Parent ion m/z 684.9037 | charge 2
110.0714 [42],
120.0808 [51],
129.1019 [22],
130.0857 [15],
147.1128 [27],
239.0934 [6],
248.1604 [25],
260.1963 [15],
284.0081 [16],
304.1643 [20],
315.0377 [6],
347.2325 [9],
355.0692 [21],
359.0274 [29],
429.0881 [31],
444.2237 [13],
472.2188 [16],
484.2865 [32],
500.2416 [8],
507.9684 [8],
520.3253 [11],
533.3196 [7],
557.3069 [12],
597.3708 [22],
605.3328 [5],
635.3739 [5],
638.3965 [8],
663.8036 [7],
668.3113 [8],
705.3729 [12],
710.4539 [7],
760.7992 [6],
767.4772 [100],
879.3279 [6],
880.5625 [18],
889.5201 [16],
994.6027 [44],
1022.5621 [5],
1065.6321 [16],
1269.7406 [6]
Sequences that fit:
- VGFANLGILHVTK	0.99
Monoisotopic mass: 1367.7925 Da; Precursor error: +0.2 ppm; Matched intensity: 67%; Cleavages seen: 11 of 12; Source protein: Nuclear factor NF-kappa-B p105 subunit (NFKB1, P19838); Precursor neutral mass: 1367.793 Da
Interpreted peaks:
ion	m/z
y1	147.11
y2	248.16
y3	347.23
y4	484.29
y5	597.37
y6	710.45
y7	767.48
y8	880.56
y9	994.60
y10	1065.63
y10++	533.32
y12	1269.74
y12++	635.37
b3	304.16
b10	1022.56
y1-NH3	130.09
b5-NH3	472.22
a2	129.10
imm(H)	110.07
imm(F)	120.08

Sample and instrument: Source species: Homo sapiens. The spectra were recorded with HCD fragmentation.